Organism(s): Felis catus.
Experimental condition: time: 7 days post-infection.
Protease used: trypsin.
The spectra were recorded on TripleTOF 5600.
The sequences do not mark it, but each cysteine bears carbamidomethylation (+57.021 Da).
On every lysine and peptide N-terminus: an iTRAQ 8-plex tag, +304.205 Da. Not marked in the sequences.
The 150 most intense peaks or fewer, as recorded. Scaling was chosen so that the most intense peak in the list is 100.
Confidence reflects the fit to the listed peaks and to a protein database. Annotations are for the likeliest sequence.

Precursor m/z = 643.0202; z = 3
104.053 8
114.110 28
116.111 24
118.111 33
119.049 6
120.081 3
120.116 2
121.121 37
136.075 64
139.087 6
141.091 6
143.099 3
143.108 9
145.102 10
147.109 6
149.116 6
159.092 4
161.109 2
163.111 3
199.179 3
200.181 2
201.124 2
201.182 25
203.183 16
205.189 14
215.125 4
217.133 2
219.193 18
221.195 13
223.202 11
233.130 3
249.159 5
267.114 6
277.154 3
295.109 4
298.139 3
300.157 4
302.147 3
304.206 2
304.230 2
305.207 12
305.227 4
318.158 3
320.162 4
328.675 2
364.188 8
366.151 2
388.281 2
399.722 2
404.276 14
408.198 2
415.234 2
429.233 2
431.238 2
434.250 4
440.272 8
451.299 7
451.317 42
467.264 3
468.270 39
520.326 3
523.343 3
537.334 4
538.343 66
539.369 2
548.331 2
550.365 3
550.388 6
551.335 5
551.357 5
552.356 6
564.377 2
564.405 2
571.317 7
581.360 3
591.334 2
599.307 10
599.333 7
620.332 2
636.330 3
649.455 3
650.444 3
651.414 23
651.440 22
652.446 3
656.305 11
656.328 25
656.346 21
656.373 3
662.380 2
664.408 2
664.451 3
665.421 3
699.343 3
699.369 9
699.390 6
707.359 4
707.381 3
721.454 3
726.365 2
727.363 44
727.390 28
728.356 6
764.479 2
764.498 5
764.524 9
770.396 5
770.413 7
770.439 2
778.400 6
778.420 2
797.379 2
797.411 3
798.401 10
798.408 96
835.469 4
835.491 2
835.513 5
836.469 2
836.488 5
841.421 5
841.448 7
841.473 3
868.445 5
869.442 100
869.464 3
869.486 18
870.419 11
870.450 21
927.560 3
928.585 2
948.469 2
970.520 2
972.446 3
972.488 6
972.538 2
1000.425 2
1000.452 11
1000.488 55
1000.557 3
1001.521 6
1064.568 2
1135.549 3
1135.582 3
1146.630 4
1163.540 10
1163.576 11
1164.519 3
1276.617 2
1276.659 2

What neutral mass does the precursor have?
Mass (neutral) 1926.039 Da, computed as (m/z − 1.00728) × 3.

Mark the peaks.
M immonium (104.05), tag reporter (114.11), tag reporter (116.11), tag reporter (118.11), tag reporter (120.12), tag reporter (121.12), Y immonium (136.08), int IS (201.12), int YL-CO (249.16), int MY-CO (267.11), int YL (277.15), int MY (295.11), a1 (440.27), y1 (451.32), b1 (468.27), y2-H2O (520.33), y2 (538.34), a2 (571.32), b2 (599.31), y3 (651.44), y3 13C (652.45), b3 (656.35), y10-NH3^2 (656.37), b4 (727.36), y4 (764.52), a5 (770.41), b5 (798.41), a6 (841.45), b6 (869.44), y5 (927.56), a7 (972.49), b7 (1000.49), a8 (1135.55), b8 (1163.54), b9 (1276.62)

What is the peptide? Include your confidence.
YMGAAAMYLISK (confident)
Likely co-fragmented peptide: EMAAAWEALAEK, charge 3, m/z 643.35; its peaks: b3 (636.33), y4 (764.48), b5 (778.40), y5 (835.51)